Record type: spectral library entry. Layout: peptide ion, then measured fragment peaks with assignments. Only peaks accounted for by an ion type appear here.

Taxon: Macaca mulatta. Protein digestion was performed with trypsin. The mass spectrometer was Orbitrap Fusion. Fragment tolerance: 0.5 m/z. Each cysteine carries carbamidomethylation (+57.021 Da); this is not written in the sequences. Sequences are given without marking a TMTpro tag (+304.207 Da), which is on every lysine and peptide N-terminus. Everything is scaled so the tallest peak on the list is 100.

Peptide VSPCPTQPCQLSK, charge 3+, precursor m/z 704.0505
404.3	8	b1
451.4	25	y1
452.3	5	y1 isotope
464.8	8	b6-H2O^2+
473.9	8	b6^2+
491.4	6	b2
518.8	100	y6^2+
528.9	18	b7-H2O^2+
537.8	16	b7^2+
538.4	81	y2
539.4	14	y2 isotope
582.9	7	y7^2+
651.5	18	y3
652.5	5	y3 isotope
681.9	14	y9^2+
748.4	48	b4
749.4	15	b4 isotope
779.5	5	y4
787.0	62	b11^2+
830.5	9	b12^2+
854.0	4	y12^2+
946.6	7	b6
1036.6	52	y6
1037.6	28	y6 isotope
1074.6	74	b7
1075.6	35	b7 isotope
Confidence: 99%